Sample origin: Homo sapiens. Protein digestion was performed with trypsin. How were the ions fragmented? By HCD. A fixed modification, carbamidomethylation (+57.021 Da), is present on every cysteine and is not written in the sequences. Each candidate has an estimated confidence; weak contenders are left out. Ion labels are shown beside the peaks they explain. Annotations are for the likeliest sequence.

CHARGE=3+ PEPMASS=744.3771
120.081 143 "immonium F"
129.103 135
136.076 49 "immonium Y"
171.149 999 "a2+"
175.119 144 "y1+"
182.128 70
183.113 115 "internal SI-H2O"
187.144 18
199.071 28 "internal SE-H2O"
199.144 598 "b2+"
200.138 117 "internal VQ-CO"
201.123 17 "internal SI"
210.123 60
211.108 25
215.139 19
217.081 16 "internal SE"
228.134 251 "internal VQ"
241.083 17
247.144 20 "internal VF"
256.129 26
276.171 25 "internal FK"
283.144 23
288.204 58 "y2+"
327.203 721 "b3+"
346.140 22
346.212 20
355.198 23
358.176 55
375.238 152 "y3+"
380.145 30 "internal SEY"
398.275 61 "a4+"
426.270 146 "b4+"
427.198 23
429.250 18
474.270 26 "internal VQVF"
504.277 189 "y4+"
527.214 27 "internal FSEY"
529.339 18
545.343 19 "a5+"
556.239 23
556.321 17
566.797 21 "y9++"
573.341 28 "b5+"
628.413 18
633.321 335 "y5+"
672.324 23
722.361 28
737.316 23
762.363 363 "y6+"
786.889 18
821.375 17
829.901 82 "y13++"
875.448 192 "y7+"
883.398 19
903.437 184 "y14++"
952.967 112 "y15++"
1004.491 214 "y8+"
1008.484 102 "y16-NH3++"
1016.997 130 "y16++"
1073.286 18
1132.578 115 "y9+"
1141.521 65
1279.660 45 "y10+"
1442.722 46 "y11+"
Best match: VVQVFSEYFKELEEESIR
How sure: firm
Alternatives: none close
PTMs: none
Chemical formula: C102H155N23O33
Monoisotopic mass: 2230.1158 Da
Precursor mass error: -2.8 ppm
Matched intensity: 88%
Backbone bonds with an ion: 15 of 17
From protein: AP-1 complex subunit mu-1 (AP1M1, Q9BXS5)
Residues: 87-104
Precursor neutral mass: 2230.109 Da